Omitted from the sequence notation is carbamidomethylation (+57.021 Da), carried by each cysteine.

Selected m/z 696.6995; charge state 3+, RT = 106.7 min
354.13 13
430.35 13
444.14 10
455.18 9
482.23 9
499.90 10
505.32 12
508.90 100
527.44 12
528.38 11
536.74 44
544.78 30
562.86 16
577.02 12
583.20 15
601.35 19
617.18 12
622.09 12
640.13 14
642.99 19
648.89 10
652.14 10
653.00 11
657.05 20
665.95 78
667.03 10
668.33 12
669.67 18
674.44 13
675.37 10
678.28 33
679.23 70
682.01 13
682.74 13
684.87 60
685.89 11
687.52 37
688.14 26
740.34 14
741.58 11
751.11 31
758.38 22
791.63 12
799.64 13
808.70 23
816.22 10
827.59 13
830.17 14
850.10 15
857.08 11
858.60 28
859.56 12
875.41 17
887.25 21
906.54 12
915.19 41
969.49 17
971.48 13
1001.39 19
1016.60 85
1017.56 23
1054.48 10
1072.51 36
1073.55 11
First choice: EEITDGLENAPQTFIGLLK (confident, 99%)
Modifications: none; Monoisotopic mass: 2087.0787 Da; Precursor error: -0.9 ppm; Bond coverage: 10 of 18; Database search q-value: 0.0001; Protein's organism: Escherichia coli; Residues the ladder does not order: E1-T4, G6-L7, P11-Q12, T13-I15, L18-K19
Ion assignments:
354.13 13 b3-H2O
430.35 13 y4
444.14 10 ?
455.18 9 b4-H2O
482.23 9 ?
499.90 10 ?
505.32 12 ?
508.90 100 y9++
527.44 12 ?
528.38 11 ?
536.74 44 b10++
544.78 30 y10++
562.86 16 ?
577.02 12 ?
583.20 15 ?
601.35 19 y11++
617.18 12 ?
622.09 12 ?
640.13 14 ?
642.99 19 ?
648.89 10 ?
652.14 10 ?
653.00 11 ?
657.05 20 ?
665.95 78 y12++
667.03 10 ?
668.33 12 ?
669.67 18 ?
674.44 13 ?
675.37 10 ?
678.28 33 ?
679.23 70 ?
682.01 13 ?
682.74 13 ?
684.87 60 ?
685.89 11 ?
687.52 37 ?
688.14 26 ?
740.34 14 b7-H2O
741.58 11 ?
751.11 31 y14++
758.38 22 b7
791.63 12 y7
799.64 13 ?
808.70 23 y15++
816.22 10 ?
827.59 13 ?
830.17 14 b15++
850.10 15 ?
857.08 11 ?
858.60 28 b16++
859.56 12 ?
875.41 17 ?
887.25 21 ?
906.54 12 ?
915.19 41 b17++
969.49 17 ?
971.48 13 ?
1001.39 19 b9
1016.60 85 y9
1017.56 23 y9 iso1
1054.48 10 b10-H2O
1072.51 36 b10
1073.55 11 b10 iso1

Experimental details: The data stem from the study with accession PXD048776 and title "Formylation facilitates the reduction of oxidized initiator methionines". The biological source of the sample is Escherichia coli. Proteolysis: trypsin. Fragmented by CID. Fragment tolerance: 0.5 m/z.